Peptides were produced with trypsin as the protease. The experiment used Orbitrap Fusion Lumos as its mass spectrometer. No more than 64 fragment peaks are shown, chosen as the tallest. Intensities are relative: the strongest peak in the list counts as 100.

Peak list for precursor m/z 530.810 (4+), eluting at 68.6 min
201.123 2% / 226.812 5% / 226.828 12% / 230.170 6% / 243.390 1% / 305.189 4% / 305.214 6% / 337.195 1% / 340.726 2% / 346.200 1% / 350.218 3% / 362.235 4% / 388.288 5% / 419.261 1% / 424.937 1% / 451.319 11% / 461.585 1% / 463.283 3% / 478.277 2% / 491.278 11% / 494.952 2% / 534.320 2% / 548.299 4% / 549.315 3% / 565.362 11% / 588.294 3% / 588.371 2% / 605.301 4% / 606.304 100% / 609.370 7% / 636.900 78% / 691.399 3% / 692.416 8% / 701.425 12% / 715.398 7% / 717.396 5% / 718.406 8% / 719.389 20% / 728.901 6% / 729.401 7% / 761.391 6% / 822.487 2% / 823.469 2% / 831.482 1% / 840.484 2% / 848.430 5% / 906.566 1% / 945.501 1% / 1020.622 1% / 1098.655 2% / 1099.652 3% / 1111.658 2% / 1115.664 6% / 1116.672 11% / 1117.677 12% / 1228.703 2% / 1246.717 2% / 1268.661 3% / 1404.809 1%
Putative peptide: [TMTpro]-GEDIEPLRLEVNK[TMTpro]
Conf.: confident, 99%
Other contenders: none found
Mods: a TMTpro tag on the N-terminus and a TMTpro tag on K13
Chemical formula: C81[13C]14H160N20[15N]4O29
Explained intensity: 67%
Cleavages seen: 9 of 12
Observed mass: 2119.211 Da
Assigned peaks:
305.21	intact tag
362.24	b1
424.94	y8(3+)
451.32	y1
463.28	a2
491.28	b2
565.36	y2
588.29	b3-H2O
588.37	y7(2+)
606.30	b3
609.37	int(PLRLE)
636.90	y8(2+)
692.42	y9-H2O(2+)
701.43	y9(2+)
719.39	b4
728.90	b10(2+)
729.40	b10(2+) 13C
848.43	b5